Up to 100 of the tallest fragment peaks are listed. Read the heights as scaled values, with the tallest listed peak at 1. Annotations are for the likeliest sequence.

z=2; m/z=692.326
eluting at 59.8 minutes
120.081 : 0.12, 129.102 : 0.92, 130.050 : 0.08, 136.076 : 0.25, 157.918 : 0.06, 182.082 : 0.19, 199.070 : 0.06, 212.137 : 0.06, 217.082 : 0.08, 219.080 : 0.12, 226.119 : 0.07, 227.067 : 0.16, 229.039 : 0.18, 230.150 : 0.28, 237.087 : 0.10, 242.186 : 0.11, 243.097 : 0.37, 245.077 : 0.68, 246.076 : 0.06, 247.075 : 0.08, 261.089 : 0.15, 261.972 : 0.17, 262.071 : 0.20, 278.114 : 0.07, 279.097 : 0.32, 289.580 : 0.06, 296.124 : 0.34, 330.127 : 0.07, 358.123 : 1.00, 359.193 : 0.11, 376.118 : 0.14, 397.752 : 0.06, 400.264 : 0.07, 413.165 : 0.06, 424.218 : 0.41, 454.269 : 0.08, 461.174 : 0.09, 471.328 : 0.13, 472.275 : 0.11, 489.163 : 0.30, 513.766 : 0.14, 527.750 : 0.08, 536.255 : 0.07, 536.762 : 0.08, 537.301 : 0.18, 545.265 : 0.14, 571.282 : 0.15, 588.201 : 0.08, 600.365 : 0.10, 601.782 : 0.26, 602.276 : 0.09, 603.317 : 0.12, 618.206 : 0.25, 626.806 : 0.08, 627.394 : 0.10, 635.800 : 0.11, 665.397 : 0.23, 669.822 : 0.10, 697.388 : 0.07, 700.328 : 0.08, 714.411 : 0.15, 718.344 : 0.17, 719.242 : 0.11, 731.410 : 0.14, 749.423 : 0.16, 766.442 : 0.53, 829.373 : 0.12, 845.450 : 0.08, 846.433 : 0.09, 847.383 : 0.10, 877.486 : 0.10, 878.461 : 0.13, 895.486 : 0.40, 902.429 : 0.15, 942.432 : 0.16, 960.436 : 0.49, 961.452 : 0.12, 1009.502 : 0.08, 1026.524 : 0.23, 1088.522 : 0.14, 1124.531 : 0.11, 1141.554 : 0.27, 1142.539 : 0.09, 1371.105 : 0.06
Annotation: 182.082 y1 +Y, 296.124 y2 +N, 424.218 y3 +K, 537.301 y4 +I, 665.397 y5 +K, 766.442 y6 +T, 895.486 y7 +E, 1026.524 y8 +M, 513.766 y8^2, 1141.554 y9 +D, 571.282 y9^2, 635.800 y10^2 +E, 243.097 b2 +[Acetyl]-AE, 358.123 b3 +D, 489.163 b4 +M, 618.206 b5 +E, 960.436 b8 +TKI, 1088.522 b9 +K, 601.782 b10^2 +N, 278.114 y2-18, 279.097 y2-17, 749.423 y6-17, 877.486 y7-18, 878.461 y7-17, 1009.502 y8-17, 1124.531 y9-17, 942.432 b8-18, 536.255 b9-17^2, 330.127 a3, 212.137 internal TK-18, 217.082 internal ED-28, 219.080 internal DM-28, 227.067 internal ED-18, 230.150 internal TK, 242.186 internal KI, 245.077 internal ED, 247.075 internal DM, 261.089 internal ME, 359.193 internal ETK, 376.118 internal EDM, 471.328 internal TKIK, 472.275 internal ETKI, 136.076 Imm-Y, 536.762 b9-17^2 13C
Interpretation: [Acetyl]-AEDMETKIKNY - very high, 99%
Elemental formula: C59H94N14O22S
Bond coverage: 10 of 10
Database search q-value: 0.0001
Protein's organism: Homo sapiens

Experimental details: The material is from Homo sapiens. Recorded for this sample: material: frontal cortex; clinical group: Alzheimer's disease. The protease used was Lys-N. Data were collected with HCD fragmentation on Orbitrap Eclipse.